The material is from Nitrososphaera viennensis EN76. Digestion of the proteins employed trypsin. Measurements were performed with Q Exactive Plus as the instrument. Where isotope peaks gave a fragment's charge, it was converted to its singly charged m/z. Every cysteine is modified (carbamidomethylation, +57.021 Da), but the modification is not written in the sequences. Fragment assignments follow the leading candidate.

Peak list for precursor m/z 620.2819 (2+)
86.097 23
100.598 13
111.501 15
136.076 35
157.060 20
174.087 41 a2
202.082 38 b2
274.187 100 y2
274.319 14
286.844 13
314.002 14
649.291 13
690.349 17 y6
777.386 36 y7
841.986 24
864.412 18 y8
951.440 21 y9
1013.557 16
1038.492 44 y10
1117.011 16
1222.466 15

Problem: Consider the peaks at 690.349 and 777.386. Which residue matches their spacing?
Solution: The gap is 87.037, which matches serine (S), residue mass 87.032.

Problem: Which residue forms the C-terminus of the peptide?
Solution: R = arginine.

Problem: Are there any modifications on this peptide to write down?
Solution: Nope.

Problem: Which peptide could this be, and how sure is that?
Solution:
1. NSSSSSGFPDVR, very strong, 99%

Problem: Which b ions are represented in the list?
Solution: b2.

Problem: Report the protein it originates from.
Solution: Delta-aminolevulinic acid dehydratase (hemB21, A0A060HM47), residues 6 to 17.